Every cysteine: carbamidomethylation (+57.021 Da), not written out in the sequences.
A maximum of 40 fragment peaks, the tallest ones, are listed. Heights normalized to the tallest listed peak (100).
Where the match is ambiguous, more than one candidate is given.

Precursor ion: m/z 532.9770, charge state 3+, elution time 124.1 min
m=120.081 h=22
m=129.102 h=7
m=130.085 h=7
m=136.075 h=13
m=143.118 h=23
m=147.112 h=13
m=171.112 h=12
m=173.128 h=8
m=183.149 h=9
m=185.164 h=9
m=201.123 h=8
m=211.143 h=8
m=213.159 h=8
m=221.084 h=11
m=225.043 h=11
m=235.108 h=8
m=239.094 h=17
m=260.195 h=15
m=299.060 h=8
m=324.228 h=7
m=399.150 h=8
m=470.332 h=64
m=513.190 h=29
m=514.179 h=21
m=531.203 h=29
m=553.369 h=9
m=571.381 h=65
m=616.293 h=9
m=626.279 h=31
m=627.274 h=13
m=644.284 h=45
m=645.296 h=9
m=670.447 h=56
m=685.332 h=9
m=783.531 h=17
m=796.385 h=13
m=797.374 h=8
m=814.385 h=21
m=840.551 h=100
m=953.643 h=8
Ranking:
1. QTADDILGLVTPILK [very high]
PTMs: none
Chemical formula: C72H125N17O23
Calculated monoisotopic mass: 1595.9134 Da
Ion assignments:
y1-18: 129.102
y1-17: 130.085
LG-28 internal: 143.118
y1: 147.112
LG internal: 171.112
VT-28 internal: 173.128
PI-28 internal: 183.149
LV-28 internal: 185.164
VT internal: 201.123
PI internal: 211.143
LV internal: 213.159
y2: 260.195
PIL internal: 324.228
b4-17: 399.150
y4: 470.332
b5-18: 513.190
b5-17: 514.179
b5: 531.203
y5-18: 553.369
y5: 571.381
a6: 616.293
b6-18: 626.279
b6: 644.284
y6: 670.447
y7: 783.531
b8-18: 796.385
b8-17: 797.374
b8: 814.385
y8: 840.551
y9: 953.643

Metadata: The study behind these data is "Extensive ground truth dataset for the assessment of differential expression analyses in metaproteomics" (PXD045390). Cleavage enzyme: trypsin. Spectra were recorded on Orbitrap Exploris 480 using HCD fragmentation.